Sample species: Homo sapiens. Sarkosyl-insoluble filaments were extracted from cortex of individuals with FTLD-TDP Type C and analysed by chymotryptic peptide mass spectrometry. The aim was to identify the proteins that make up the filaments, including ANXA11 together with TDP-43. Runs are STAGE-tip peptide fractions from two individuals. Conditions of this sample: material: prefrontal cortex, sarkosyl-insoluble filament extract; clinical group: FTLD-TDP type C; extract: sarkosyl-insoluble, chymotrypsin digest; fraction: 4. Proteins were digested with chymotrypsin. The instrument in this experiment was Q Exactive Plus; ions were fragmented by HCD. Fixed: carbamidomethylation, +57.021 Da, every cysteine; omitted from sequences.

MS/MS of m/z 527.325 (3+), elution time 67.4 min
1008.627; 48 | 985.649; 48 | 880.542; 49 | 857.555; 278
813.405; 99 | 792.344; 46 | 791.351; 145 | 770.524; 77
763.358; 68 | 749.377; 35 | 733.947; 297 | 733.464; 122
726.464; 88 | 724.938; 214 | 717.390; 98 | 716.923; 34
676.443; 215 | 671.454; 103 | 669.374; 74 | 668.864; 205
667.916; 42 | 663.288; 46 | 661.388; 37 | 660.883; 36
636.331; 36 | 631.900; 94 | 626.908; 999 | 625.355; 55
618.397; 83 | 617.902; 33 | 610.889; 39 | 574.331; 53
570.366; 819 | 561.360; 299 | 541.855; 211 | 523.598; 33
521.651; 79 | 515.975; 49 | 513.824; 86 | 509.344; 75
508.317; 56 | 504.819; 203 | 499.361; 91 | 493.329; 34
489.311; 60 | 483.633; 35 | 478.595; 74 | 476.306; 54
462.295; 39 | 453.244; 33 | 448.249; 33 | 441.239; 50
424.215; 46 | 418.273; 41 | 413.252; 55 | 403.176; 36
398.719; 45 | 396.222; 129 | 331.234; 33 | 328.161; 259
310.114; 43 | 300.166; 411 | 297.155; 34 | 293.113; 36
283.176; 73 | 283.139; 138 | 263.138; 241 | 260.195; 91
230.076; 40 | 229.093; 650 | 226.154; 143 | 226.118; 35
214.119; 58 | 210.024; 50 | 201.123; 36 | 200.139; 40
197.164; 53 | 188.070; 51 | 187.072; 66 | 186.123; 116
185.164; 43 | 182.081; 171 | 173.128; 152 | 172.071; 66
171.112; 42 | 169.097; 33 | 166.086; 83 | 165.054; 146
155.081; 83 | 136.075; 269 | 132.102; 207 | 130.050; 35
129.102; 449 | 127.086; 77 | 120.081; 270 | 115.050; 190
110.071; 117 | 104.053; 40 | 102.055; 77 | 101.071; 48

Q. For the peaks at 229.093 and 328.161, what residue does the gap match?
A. The difference is 99.068, which corresponds to valine (V), residue mass 99.068.

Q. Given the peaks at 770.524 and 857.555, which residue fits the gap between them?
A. Subtraction gives 87.031, which matches the residue mass of serine (S) (87.032).

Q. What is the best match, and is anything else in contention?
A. {"GGNVLGPKSVARIAKL": "99%"}

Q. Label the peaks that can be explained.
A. 115.050 (b2), 127.086 (int(GP-28)), 132.102 (y1), 155.081 (int(GP)), 171.112 (int(LG)), 172.071 (int(GN)), 186.123 (int(NV-28)), 200.139 (int(AK)), 214.119 (int(NV)), 226.154 (int(PK)), 229.093 (b3), 260.195 (y2), 283.176 (int(GPK)), 300.166 (a4), 328.161 (b4), 331.234 (y3), 424.215 (b5-17), 489.311 (y14^3+), 493.329 (y9^2+), 508.317 (y15^3+), 521.651 (p-17^3+), 541.855 (y10^2+), 561.360 (y11-18^2+), 570.366 (y11^2+), 617.902 (y12-18^2+), 618.397 (y12-17^2+), 626.908 (y12^2+), 671.454 (y6), 676.443 (y13^2+), 724.938 (b15^2+), 733.464 (y14^2+), 770.524 (y7), 857.555 (y8), 985.649 (y9)